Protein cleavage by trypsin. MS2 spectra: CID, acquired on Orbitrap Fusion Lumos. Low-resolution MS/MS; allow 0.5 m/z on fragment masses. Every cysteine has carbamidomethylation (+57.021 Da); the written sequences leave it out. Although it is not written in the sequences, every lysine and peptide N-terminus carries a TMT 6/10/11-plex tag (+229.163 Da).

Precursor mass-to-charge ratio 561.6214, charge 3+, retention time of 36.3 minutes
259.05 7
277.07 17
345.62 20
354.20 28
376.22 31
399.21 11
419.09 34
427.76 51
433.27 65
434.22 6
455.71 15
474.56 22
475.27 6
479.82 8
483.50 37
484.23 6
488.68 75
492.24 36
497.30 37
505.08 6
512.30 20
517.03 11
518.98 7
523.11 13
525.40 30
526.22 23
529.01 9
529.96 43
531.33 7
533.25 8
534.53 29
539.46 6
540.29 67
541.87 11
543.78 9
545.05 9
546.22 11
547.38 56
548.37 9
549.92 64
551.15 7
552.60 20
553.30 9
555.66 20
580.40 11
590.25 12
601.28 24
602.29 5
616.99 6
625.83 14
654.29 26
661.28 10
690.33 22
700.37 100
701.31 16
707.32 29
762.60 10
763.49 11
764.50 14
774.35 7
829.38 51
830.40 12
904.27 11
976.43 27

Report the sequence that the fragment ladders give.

The neutral mass is 1681.842 Da for the 3+ precursor at m/z 561.6214.

From the C-terminus, the y series, with water plus one proton (19.018) as its origin:
y1 376.22: +357.20 = K(+229.16)
y2 433.27: +57.05 = G
y3 547.38: +114.11 = N
y4 707.32: +159.94 = C(+57.02)
MH+ minus the last y ion: 975.53 = a gap (residues unknown)

Beginning at a proton (1.007), read the b ions from the N-terminus:
b? 601.28: +600.27 = a gap (residues unknown)
b? 700.37: +99.09 = V
b? 829.38: +129.01 = E
b? 976.43: +147.05 = a gap consistent with F, or M(+15.99)

Together the steps give {600.27}VE{147.05}CNGK, with each open stretch written as its mass.

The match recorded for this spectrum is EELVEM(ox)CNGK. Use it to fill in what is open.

The gap of 600.27 is (tmt)-EEL, calculated 600.332.
The gap of 147.05 is M(ox), calculated 147.035.
Calculated mass 1681.842 Da; observed 1681.842 Da.

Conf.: 0.99
Matched peaks: 376.22 y(1), 433.27 y(2), 547.38 y(3), 707.32 y(4), 354.20 y(4)++, 427.76 y(5)++, 492.24 y(6)++, 541.87 y(7)++, 601.28 b(3), 700.37 b(4), 829.38 b(5), 976.43 b(6), 488.68 b(6)++, 625.83 b(8)++, 690.33 y(4)-NH3, 479.82 b(6)-H2O++, 555.66 parent-H2O+++, 434.22 y(2) isotope, 548.37 y(3) isotope, 602.29 b(3) isotope, 701.31 b(4) isotope, 830.40 b(5) isotope